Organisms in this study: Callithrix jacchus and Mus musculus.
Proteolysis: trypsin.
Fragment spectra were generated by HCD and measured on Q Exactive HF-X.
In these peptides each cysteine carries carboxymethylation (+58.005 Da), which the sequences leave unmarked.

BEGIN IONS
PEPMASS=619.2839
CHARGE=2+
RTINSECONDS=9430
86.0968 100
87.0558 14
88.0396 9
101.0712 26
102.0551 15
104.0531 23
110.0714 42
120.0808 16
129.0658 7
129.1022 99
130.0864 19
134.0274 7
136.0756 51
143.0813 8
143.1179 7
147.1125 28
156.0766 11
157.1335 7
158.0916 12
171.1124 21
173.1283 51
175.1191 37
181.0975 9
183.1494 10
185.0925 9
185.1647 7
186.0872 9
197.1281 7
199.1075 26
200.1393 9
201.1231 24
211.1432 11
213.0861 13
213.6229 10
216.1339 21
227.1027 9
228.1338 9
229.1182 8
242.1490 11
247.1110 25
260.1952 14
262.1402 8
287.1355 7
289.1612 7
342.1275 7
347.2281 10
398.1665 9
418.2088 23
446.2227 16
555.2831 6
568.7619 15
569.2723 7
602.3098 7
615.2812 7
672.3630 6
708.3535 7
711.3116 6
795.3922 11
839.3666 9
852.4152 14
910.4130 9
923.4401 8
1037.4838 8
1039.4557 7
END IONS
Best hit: TPEDSSCISKI (99%)
PTMs: only the fixed ones; Formula: C50H84N12O22S; Precursor error: -0.9 ppm; Share of listed intensity explained: 24%; Cleavages seen: 7 of 10; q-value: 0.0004; Species: Callithrix jacchus; Residues the ladder does not order: S6-I8, K10-I11
Marked peaks:
| m/z | ion |
|---|---|
| 86.0968 | immonium L/I |
| 88.0396 | immonium D |
| 102.0551 | immonium E |
| 171.1124 | a2 |
| 181.0975 | b2-H2O |
| 199.1075 | b2 |
| 260.1952 | y2 |
| 342.1275 | internal PED |
| 347.2281 | y3 |
| 568.7619 | y10++ |
| 708.3535 | y6 |
| 795.3922 | y7 |
| 910.4130 | y8 |
| 1039.4557 | y9 |